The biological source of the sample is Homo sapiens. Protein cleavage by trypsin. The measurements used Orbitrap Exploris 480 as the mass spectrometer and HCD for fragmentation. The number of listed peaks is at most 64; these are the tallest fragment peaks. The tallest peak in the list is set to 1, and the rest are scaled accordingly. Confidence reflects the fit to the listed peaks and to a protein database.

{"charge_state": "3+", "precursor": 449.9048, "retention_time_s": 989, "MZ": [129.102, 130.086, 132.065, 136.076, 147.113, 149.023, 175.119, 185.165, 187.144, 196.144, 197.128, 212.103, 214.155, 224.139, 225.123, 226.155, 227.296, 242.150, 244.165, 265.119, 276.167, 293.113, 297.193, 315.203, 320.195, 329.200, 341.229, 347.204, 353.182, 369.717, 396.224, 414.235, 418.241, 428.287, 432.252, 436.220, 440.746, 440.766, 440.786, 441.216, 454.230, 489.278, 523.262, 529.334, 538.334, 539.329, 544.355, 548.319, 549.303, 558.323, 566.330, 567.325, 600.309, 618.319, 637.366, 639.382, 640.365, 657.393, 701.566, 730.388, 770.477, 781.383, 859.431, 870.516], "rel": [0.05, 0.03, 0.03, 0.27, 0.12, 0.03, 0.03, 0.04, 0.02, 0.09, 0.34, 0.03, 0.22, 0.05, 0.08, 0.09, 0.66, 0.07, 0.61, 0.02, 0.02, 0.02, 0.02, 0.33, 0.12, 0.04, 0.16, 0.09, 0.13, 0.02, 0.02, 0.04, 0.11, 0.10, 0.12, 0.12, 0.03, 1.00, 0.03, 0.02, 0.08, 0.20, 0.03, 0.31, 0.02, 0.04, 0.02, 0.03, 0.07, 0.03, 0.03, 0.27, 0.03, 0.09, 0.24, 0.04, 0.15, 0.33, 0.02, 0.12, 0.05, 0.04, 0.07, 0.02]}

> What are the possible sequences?
RLAPEYEAAATR (confidence 0.99)

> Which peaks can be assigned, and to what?
136.08: immonium Y | 175.12: y1 | 276.17: y2 | 341.23: b3 | 347.20: y3 | 418.24: y4 | 489.28: y5 | 539.33: a5 | 567.33: b5 | 600.31: y6-H2O | 618.32: y6 | 730.39: b6 | 781.38: y7 | 859.43: b7
Likely interfering peptide: QLQTLAPK (2+, m/z 449.77): 147.11: y1 | 242.15: b2 | 244.17: y2 | 315.20: y3 | 428.29: y4 | 529.33: y5 | 657.39: y6 | 770.48: y7